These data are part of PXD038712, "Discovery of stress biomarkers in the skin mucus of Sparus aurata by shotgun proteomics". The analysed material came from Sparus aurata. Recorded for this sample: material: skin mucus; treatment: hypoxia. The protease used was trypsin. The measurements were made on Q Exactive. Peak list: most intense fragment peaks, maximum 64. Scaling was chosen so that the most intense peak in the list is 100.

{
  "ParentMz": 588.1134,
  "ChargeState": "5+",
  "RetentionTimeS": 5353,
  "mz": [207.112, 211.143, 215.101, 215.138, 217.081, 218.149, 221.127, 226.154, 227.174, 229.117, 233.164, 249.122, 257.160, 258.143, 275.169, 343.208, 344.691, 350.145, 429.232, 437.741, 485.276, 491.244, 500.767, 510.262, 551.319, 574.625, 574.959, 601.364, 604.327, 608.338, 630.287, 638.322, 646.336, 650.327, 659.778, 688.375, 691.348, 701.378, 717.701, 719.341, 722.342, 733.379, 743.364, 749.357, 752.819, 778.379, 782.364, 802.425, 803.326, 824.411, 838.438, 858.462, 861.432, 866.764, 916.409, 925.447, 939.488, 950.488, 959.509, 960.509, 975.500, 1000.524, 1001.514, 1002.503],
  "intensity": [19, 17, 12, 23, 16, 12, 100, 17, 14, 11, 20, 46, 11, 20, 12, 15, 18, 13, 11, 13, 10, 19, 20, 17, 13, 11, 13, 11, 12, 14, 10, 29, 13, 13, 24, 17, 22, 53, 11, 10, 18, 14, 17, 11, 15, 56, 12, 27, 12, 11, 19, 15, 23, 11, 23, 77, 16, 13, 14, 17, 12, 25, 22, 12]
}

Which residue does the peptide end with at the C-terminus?
K = lysine.

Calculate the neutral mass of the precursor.
With 1.00728 as the proton mass, (m/z − 1.00728) × 5 = 2935.531 Da.

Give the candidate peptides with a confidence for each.
KPLPDHVSIVEPKEETHPTTPISEQK 99%

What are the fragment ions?
275.169 y2
491.244 y4
604.327 y5
701.378 y6
802.425 y7
1000.524 y9
500.767 y9²⁺
861.432 y15²⁺
574.625 y15³⁺
866.764 y23³⁺
226.154 b2
551.319 b5
688.375 b6
344.691 b6²⁺
437.741 b8²⁺
608.338 b11²⁺
646.336 b17³⁺
257.160 y2-H2O
258.143 y2-NH3
429.232 b8-NH3²⁺
485.276 b9-H2O²⁺
350.145 int(PDH)
722.342 int(PKEETH)
574.959 y15³⁺+i